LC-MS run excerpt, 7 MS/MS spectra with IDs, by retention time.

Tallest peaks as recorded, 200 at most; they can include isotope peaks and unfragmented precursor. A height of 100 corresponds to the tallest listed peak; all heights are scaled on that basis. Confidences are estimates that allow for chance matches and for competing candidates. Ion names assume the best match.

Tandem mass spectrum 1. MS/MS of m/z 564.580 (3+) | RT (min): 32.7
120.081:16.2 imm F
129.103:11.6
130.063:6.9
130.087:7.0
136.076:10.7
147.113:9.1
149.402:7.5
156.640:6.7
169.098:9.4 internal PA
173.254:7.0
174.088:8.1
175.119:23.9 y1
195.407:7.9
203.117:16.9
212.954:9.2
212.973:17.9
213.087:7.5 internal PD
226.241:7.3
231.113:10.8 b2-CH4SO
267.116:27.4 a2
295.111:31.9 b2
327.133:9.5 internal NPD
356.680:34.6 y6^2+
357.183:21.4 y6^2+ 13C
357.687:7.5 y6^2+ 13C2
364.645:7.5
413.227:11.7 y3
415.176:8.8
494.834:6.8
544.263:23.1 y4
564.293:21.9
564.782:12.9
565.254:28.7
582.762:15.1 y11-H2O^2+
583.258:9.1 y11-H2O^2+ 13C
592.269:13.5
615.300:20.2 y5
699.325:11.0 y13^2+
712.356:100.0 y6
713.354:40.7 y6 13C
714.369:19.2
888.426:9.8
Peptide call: M[Oxidation]FTNPDNGSPAMTHR - 90%
Monoisotopic mass: 1690.7192 Da
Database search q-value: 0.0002
Species: Bos taurus

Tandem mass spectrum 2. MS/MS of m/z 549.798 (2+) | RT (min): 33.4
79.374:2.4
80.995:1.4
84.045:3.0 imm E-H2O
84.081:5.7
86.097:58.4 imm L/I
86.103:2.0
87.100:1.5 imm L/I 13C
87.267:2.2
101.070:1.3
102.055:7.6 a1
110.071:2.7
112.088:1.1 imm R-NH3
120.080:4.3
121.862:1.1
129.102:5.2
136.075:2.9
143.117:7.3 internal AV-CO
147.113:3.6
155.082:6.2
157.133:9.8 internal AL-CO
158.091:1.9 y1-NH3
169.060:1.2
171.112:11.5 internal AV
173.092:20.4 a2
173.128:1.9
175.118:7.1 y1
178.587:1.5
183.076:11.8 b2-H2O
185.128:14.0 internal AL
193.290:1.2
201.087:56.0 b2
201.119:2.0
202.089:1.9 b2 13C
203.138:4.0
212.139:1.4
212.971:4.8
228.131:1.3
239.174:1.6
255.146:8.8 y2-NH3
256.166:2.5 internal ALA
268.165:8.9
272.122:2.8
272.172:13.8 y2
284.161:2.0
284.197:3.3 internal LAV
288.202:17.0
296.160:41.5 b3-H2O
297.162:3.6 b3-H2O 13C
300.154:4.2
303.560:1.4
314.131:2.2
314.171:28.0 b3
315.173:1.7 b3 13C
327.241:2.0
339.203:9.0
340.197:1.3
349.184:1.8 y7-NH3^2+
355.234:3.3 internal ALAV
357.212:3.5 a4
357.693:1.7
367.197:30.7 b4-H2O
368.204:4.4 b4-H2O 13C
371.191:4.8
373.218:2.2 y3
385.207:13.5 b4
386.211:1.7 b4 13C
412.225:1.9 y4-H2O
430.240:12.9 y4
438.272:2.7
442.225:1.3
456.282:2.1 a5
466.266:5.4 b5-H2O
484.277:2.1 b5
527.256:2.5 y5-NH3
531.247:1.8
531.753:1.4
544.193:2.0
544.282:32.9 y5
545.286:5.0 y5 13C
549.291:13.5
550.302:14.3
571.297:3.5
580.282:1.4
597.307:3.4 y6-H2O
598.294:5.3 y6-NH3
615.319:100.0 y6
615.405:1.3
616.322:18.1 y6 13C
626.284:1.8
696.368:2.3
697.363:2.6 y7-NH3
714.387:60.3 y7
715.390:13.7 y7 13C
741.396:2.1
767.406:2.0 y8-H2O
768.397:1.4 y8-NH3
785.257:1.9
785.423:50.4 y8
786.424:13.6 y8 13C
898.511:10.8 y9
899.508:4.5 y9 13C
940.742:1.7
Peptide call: EALAVANGTPR - 99%
Monoisotopic mass: 1097.5829 Da
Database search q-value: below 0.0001
Species: Bos taurus

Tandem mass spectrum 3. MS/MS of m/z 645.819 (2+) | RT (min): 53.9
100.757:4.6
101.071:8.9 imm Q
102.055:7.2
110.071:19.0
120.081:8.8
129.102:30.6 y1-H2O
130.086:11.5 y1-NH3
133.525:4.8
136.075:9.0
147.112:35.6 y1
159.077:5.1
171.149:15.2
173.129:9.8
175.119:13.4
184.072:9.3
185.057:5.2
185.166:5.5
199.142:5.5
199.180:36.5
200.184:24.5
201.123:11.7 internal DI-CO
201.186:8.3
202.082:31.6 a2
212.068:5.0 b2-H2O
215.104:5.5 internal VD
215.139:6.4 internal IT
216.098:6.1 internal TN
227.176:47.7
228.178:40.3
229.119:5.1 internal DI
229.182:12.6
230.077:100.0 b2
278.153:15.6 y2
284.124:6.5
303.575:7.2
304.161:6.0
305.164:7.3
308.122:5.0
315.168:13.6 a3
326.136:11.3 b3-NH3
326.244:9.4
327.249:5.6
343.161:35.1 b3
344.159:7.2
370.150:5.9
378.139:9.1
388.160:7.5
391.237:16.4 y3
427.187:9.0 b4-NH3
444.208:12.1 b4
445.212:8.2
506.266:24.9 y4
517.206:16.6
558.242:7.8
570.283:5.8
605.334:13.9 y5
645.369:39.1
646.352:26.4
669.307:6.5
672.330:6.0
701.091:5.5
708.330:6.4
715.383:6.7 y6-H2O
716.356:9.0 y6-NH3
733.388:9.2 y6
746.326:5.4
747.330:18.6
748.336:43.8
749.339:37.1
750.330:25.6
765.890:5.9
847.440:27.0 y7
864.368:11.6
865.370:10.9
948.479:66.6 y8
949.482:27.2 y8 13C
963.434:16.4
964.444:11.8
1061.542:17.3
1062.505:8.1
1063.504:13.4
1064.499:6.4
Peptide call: NDITNQVDLMK - 99%
Monoisotopic mass: 1289.6286 Da
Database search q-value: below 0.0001
Species: Bos taurus

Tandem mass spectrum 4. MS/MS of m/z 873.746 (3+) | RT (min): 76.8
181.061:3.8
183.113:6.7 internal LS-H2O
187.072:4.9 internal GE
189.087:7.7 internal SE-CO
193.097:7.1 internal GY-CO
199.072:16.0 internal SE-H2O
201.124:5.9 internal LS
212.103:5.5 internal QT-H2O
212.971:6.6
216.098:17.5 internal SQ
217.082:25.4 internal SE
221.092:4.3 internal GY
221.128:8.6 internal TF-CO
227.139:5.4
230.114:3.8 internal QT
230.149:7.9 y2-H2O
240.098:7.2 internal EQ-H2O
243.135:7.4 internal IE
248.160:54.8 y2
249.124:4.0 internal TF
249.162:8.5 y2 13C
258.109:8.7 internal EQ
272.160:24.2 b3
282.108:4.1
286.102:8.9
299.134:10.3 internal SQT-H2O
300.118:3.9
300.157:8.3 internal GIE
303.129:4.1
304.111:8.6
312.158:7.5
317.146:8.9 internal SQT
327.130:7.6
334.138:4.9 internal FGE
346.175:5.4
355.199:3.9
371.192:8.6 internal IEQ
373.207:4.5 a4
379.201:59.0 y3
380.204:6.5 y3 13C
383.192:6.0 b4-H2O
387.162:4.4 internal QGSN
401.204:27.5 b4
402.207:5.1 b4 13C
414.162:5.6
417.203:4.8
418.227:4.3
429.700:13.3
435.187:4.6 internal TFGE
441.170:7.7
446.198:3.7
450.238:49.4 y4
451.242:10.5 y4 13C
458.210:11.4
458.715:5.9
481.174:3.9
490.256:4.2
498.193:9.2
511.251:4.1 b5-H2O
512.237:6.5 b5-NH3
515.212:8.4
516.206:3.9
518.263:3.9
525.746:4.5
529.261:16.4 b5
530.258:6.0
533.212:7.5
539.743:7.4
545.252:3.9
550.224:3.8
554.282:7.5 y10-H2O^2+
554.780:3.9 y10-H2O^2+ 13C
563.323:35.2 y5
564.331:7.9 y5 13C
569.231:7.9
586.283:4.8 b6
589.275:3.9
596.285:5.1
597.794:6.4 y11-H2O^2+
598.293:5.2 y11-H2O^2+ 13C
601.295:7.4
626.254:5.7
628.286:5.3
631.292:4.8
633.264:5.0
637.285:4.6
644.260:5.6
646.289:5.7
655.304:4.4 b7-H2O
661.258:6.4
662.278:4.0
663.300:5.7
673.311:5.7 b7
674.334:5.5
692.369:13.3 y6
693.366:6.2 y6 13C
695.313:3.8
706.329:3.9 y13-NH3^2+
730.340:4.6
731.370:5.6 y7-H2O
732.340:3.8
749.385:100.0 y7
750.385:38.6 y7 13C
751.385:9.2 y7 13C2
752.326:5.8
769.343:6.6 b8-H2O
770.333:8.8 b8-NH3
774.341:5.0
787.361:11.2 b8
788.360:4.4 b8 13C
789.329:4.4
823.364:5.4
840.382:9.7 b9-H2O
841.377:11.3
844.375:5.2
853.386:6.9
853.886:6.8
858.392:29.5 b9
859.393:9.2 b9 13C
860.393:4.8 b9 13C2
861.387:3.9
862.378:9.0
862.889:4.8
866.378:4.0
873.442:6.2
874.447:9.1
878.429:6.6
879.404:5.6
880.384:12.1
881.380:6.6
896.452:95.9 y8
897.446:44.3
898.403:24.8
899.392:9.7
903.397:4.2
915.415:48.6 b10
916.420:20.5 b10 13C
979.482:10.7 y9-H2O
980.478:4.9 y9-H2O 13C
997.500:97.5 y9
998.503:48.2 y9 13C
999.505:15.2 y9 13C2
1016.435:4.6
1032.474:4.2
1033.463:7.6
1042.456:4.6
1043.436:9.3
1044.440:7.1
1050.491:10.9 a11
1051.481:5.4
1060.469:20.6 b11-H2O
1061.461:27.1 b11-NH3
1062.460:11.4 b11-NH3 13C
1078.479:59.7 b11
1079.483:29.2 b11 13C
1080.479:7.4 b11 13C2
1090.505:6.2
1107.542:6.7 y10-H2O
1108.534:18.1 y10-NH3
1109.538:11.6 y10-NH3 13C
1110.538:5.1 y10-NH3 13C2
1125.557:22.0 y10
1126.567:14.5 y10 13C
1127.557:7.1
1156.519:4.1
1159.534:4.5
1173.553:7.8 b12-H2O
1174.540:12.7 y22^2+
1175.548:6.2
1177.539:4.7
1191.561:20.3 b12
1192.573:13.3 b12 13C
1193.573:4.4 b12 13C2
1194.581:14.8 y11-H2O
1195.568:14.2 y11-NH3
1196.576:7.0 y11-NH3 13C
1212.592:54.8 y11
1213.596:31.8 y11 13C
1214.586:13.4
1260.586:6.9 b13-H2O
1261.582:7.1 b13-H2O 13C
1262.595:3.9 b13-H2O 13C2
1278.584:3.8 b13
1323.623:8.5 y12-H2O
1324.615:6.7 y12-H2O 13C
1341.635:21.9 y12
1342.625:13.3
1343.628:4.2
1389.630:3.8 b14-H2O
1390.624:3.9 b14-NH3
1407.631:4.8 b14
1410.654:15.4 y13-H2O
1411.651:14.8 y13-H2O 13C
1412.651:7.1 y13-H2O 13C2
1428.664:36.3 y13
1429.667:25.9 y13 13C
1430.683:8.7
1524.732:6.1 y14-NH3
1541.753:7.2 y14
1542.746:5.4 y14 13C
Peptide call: TGIEQGSNAGYLSESQTFGELAMTK - 99%
Monoisotopic mass: 2618.2170 Da
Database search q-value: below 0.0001
Species: Bos taurus

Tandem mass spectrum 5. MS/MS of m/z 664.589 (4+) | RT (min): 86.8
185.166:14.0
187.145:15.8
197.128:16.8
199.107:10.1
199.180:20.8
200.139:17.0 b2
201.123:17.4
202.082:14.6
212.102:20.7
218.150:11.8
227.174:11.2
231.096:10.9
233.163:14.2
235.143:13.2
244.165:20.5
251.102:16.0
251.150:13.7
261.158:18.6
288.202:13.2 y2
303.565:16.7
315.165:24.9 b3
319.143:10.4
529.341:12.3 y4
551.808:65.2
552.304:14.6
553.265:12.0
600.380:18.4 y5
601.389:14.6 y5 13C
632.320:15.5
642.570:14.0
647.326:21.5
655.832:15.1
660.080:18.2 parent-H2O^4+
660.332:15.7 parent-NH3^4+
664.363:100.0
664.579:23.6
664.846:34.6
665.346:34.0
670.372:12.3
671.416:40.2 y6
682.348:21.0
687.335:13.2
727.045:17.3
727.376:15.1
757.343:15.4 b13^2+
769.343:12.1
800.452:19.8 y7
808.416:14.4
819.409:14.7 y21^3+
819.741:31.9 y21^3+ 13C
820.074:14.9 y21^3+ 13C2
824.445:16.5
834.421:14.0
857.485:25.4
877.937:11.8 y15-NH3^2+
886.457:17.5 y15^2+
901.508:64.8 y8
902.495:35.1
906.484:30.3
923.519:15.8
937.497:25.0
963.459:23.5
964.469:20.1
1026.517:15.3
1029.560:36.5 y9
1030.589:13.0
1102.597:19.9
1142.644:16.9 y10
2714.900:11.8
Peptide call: AKDYPAHTEEDKQIQTEAAQLLR - 99%
Monoisotopic mass: 2654.3300 Da
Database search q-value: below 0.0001
Species: Bos taurus

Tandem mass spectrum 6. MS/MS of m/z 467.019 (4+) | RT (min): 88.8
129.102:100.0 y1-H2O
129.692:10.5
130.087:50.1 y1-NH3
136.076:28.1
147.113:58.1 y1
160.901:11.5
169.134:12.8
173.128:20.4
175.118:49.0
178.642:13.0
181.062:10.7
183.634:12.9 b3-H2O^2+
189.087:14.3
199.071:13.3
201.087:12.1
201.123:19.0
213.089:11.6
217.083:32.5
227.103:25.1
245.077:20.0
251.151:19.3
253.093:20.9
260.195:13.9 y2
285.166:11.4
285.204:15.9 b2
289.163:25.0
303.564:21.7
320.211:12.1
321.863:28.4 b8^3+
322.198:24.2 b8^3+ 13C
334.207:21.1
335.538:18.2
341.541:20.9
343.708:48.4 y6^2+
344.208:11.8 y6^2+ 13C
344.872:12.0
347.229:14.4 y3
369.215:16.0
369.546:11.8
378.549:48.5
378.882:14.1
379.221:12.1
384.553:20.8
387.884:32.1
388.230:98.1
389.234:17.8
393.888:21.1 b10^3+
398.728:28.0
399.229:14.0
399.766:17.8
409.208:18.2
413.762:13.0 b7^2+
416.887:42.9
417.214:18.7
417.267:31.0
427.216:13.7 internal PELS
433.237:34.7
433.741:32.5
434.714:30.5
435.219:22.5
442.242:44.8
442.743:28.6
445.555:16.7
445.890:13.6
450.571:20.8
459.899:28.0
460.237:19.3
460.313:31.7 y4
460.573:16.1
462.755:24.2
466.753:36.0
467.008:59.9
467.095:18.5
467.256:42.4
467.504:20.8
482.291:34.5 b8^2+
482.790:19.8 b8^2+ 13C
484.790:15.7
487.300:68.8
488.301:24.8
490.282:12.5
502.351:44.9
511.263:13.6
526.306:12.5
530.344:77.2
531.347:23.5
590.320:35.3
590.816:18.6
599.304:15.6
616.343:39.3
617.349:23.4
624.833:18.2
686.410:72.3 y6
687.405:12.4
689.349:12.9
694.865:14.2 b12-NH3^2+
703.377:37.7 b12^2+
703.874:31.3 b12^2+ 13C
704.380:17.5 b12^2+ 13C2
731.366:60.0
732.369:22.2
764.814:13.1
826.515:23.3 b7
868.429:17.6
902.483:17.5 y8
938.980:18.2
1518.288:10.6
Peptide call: RKVESIIHSEPELSLK - 99%
Monoisotopic mass: 1864.0418 Da
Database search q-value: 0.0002
Species: Bos taurus

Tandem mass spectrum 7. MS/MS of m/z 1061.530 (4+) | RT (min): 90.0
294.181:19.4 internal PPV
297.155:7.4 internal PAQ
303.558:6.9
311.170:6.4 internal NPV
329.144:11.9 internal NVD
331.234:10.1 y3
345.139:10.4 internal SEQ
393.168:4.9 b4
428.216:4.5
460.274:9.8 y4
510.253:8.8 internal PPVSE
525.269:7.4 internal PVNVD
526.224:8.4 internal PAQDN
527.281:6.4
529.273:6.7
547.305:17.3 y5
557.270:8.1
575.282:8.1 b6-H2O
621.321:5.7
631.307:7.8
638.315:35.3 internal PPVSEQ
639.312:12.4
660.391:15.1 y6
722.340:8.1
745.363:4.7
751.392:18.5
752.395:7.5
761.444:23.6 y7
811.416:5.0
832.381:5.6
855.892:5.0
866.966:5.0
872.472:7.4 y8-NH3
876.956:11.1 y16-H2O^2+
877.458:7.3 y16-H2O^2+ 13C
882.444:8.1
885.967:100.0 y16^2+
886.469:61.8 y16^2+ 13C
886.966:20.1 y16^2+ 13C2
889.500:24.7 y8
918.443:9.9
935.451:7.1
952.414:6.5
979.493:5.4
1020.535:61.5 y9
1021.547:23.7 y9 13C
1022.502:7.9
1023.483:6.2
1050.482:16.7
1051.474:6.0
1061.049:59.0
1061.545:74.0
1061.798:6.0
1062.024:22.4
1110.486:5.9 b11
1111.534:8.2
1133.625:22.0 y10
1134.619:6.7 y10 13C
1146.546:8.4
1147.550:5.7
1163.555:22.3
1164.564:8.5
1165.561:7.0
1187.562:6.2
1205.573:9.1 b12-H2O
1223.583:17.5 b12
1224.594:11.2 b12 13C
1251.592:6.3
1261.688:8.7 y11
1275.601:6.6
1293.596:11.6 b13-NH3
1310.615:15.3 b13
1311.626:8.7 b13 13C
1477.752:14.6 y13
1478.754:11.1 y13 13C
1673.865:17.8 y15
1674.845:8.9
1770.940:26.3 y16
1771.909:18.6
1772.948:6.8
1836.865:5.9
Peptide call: SAFSSLSTSQNLSPAQDNPVNVDLPPVSEQIMQTLSELAK - 90%
Monoisotopic mass: 4242.1002 Da
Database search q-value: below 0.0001
Species: Bos taurus

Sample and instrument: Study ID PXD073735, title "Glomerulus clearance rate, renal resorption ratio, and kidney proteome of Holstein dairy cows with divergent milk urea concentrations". Taxon: Bos taurus. Recorded for this sample: strain: German Holstein; material: kidney cortex and medulla; medium: total mixed ration, 15% crude protein. Enzyme used for proteolysis: trypsin. The instrument used was Q Exactive HF.